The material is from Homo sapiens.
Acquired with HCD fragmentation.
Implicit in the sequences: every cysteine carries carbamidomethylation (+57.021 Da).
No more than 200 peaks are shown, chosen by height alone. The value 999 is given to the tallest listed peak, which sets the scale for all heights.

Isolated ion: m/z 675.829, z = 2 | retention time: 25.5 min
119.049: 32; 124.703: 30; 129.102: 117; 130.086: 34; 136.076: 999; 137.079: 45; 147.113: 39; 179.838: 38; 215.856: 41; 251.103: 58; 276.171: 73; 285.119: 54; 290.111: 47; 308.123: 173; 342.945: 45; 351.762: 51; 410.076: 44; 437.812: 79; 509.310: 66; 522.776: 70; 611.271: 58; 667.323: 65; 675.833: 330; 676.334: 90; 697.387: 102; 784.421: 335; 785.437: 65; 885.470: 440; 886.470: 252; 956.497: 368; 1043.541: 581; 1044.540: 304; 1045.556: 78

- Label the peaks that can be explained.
  m/z 129.10: y1-H2O
m/z 130.09: y1-NH3
m/z 136.08: immonium Y
m/z 137.08: immonium Y iso1
m/z 147.11: y1
m/z 251.10: YS internal
m/z 276.17: FK internal
m/z 290.11: b3-H2O
m/z 308.12: b3
m/z 509.31: y4
m/z 667.32: prec-NH3(2+)
m/z 675.83: prec(2+)
m/z 676.33: prec(2+) iso1
m/z 697.39: y6
m/z 784.42: y7
m/z 885.47: y8
m/z 886.47: y8 iso1
m/z 956.50: y9
m/z 1043.54: y10
m/z 1044.54: y10 iso1

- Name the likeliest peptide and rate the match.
  * SGYSATSTSSFKK - high

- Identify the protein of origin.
  Ceramide transfer protein (CERT1, Q9Y5P4), residues 141 to 153.

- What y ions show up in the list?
  y1, y4, y6, y7, y8, y9 and y10.

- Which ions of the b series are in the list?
  b3.

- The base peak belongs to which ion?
  It is immonium Y at m/z 136.076: the immonium ion of tyrosine.